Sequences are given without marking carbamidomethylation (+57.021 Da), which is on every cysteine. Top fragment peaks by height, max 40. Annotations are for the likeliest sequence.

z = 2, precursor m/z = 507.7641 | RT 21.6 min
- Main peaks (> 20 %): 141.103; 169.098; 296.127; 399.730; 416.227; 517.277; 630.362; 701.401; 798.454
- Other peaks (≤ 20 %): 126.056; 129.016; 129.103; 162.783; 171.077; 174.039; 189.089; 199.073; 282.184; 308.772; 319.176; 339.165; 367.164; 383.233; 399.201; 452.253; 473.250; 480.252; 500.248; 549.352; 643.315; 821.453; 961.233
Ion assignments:
319.176: y3
416.227: y4
517.277: y5
630.362: y6
701.401: y7
798.454: y8
399.730: y8++
399.201: y4-NH3
500.248: y5-NH3
199.073: b2-H2O
296.127: b3-H2O
367.164: b4-H2O
480.252: b5-H2O
189.089: a2
141.103: PA-CO internal
169.098: PA internal
282.184: PAI internal
383.233: PAIT internal
Suggested sequence: ESPAITPSGR (high, 99%)
Modifications: none; Precursor error: -0.5 ppm; Intensity explained: 86%; Cleavages seen: 6 of 9; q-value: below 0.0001; Measured neutral mass: 1013.514 Da

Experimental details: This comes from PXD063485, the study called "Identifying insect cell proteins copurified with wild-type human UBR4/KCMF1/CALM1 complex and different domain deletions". organism=Trichoplusia ni. Recorded for this sample: strain: High Five cells; material: purified recombinant human UBR4/KCMF1/CALM1 complex with copurified insect proteins; extract: HisTrap affinity and size-exclusion purification. The proteins underwent trypsin digestion. The instrument in this experiment was Orbitrap Exploris 480; ions were fragmented by HCD.